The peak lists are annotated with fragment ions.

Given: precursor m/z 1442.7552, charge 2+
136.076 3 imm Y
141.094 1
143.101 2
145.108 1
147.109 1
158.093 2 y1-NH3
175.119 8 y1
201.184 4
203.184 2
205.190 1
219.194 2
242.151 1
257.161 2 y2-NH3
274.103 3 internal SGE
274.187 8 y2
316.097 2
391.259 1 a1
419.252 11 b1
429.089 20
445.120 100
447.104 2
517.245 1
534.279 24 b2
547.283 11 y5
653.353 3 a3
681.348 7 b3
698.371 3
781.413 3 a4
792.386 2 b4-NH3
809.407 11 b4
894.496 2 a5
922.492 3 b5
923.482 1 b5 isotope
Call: (+304.21)-NDFQLIGIQDGYLSLLQDSGEVR, probability 0.90
Mods: an iTRAQ 8-plex tag on the N-terminus; Elemental formula: C120[13C]7H202N33[15N]O42; Calculated mass: 2883.4921 Da; Explained intensity: 42%; Bonds covered: 8 of 22; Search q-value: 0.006

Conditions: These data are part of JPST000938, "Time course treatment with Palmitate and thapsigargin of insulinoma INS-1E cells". organism=Rattus rattus. Experimental condition: material: INS-1E insulinoma cells; strain: INS-1E. Enzymatic digestion was performed using trypsin. Fragmentation was carried out by HCD, with LTQ Orbitrap Velos as the instrument.